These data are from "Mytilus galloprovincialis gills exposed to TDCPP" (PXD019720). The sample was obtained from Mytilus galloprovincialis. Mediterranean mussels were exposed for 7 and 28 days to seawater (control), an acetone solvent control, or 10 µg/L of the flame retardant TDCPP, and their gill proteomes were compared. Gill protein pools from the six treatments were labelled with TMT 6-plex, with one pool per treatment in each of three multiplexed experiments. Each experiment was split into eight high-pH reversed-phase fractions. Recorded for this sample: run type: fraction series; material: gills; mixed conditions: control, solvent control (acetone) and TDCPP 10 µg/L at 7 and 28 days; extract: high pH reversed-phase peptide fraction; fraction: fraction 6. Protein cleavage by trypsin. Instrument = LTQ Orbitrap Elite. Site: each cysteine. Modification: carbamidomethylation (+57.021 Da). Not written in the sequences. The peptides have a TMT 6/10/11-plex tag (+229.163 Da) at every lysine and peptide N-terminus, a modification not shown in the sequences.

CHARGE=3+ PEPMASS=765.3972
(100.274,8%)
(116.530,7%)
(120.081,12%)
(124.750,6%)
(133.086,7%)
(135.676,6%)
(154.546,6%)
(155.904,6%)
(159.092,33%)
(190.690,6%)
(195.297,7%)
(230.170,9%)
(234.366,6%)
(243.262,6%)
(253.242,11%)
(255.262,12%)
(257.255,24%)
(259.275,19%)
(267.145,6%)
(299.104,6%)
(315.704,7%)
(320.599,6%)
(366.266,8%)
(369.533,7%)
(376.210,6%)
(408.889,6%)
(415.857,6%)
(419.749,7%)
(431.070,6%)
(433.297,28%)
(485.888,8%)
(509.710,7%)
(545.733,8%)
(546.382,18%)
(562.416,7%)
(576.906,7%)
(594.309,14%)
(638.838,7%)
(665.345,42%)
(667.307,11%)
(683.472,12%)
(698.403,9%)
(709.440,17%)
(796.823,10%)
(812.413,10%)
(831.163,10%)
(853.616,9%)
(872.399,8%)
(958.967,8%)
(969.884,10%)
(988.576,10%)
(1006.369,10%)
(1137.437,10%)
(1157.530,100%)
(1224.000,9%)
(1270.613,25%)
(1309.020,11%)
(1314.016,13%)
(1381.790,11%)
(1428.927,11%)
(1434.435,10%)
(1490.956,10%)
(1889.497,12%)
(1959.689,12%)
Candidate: YSNAFTEDLWEYLGK - confident
Modifications: only the fixed ones; Molecular formula: C102[13C]8H158N20[15N]2O31; Precursor error: +1.1 ppm; Intensity explained: 40%; Backbone bonds with an ion: 9 of 14; Source protein: Aminopeptidase (MGAL_10B019629, A0A8B6D196); Protein positions: 497-511; Species: Mytilus galloprovincialis; Neutral mass: 2293.170 Da
Fragment matches:
(100.274,8%) <none>
(116.530,7%) <none>
(120.081,12%) <Imm-F>
(124.750,6%) <none>
(133.086,7%) <none>
(135.676,6%) <none>
(154.546,6%) <none>
(155.904,6%) <none>
(159.092,33%) <Imm-W>
(190.690,6%) <none>
(195.297,7%) <none>
(230.170,9%) <intact tag>
(234.366,6%) <none>
(243.262,6%) <none>
(253.242,11%) <none>
(255.262,12%) <none>
(257.255,24%) <none>
(259.275,19%) <none>
(267.145,6%) <none>
(299.104,6%) <none>
(315.704,7%) <none>
(320.599,6%) <none>
(366.266,8%) <none>
(369.533,7%) <none>
(376.210,6%) <none>
(408.889,6%) <none>
(415.857,6%) <none>
(419.749,7%) <y5^2>
(431.070,6%) <none>
(433.297,28%) <y2>
(485.888,8%) <none>
(509.710,7%) <none>
(545.733,8%) <none>
(546.382,18%) <y3>
(562.416,7%) <none>
(576.906,7%) <none>
(594.309,14%) <b3>
(638.838,7%) <none>
(665.345,42%) <b4>
(667.307,11%) <none>
(683.472,12%) <none>
(698.403,9%) <none>
(709.440,17%) <y4>
(796.823,10%) <none>
(812.413,10%) <b5>
(831.163,10%) <none>
(853.616,9%) <none>
(872.399,8%) <none>
(958.967,8%) <none>
(969.884,10%) <none>
(988.576,10%) <none>
(1006.369,10%) <none>
(1137.437,10%) <none>
(1157.530,100%) <b8>
(1224.000,9%) <none>
(1270.613,25%) <b9>
(1309.020,11%) <none>
(1314.016,13%) <none>
(1381.790,11%) <none>
(1428.927,11%) <none>
(1434.435,10%) <none>
(1490.956,10%) <none>
(1889.497,12%) <none>
(1959.689,12%) <none>